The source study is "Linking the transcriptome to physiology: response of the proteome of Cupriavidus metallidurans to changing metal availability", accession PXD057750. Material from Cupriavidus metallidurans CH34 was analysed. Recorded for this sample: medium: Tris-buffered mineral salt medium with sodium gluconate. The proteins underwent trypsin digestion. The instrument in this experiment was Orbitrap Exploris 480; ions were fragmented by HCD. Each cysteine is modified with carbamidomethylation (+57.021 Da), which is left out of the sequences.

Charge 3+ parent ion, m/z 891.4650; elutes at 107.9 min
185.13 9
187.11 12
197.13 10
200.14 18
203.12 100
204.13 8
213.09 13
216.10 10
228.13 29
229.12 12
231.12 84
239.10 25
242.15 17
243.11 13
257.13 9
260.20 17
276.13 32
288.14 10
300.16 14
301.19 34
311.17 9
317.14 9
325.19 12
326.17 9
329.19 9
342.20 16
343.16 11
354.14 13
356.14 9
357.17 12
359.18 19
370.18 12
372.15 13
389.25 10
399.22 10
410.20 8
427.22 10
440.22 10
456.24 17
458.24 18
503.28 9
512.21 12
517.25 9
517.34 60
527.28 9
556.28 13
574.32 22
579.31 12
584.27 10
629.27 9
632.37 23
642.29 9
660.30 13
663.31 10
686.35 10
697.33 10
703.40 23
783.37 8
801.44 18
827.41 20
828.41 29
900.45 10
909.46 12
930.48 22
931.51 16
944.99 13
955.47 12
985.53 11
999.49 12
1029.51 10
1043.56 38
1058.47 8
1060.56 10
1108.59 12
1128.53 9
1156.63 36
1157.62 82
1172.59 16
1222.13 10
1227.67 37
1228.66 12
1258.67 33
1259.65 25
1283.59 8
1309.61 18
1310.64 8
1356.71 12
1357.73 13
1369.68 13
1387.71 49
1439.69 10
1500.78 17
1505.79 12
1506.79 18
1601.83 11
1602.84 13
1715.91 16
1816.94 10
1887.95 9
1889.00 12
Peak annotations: y4 at 517.34; y5 +N[Deamidated] at 632.37; y6 +A at 703.40; y8 +EV at 931.51; y9 +E at 1060.56; y10 +P at 1157.62; y10++ at 579.31; y11 +T at 1258.67; y12 +E at 1387.71; y13 +I at 1500.78; y14 +T at 1601.83; y15 +N at 1715.91; y16 +T at 1816.94; y17 +A at 1887.95; b2 +VM at 231.12; b5 +VGA at 458.24; b7 +ID at 686.35; b12 at 1172.59; y3-NH3++ at 200.14; y12-H2O at 1369.68; y16-NH3++ at 900.45; a2 at 203.12; internal VGA at 228.13; internal GAI at 242.15; internal MVG at 288.14; internal TNT at 317.14; internal PEE at 356.14; internal GAID at 357.17; internal MVGA at 359.18; internal AIDV at 399.22; a2 isotope at 204.13; y14 isotope at 1602.84
Rank 1: VMVGAIDVATNTIETPEEVAN[Deamidated]TLRK
Confidence: 98%
Chemical formula: C114H194N30O41S | Theoretical neutral mass: 2671.3738 Da | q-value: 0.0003 | Source protein: 5-methyltetrahydropteroyltriglutamate-homocysteine methyltransferase (metE, Q1LD42) | Taxon: Cupriavidus metallidurans | Order taken from the database: V1-M2, V3-A5, I6-D7, E18-V19, T22-K25